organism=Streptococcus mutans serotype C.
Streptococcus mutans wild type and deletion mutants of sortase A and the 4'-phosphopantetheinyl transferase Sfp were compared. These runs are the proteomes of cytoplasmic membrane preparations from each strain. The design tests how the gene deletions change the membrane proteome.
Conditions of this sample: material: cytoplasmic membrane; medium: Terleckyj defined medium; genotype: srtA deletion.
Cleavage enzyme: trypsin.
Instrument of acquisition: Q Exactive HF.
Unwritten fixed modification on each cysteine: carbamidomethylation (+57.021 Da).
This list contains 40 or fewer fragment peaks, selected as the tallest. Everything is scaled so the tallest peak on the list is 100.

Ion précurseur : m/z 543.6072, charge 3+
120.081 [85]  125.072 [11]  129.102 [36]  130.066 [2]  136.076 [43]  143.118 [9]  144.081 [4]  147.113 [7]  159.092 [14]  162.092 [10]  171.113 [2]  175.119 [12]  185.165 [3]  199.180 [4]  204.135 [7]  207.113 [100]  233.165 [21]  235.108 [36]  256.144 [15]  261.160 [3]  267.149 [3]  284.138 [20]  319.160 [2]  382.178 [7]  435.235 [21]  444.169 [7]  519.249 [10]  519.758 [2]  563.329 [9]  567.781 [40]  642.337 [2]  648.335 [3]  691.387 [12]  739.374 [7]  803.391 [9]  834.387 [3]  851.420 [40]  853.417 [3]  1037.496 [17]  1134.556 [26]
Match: SFFIPWCQKPYR
How sure: confident
Could also be: -
Modified residues: only the fixed ones
Elemental formula: C79H109N19O17S
Theoretical neutral mass: 1627.7970 Da
Precursor mass error: +1.7 ppm
Intensity explained: 81%
Cleavages seen: 9 of 11
Species: Streptococcus mutans
Precursor neutral mass: 1627.800 Da
Marked peaks:
Imm-F	120.081
Imm-Y	136.076
Imm-W	159.092
y1	175.119
a2	207.113
int. FI-CO	233.165
b2	235.108
int. PW-CO	256.144
int. FI	261.160
int. PW	284.138
b3	382.178
y3	435.235
int. PWC	444.169
y7 2+	519.249
y4	563.329
y8 2+	567.781
y5	691.387
y6-NH3	834.387
y6	851.420
y7	1037.496
y8	1134.556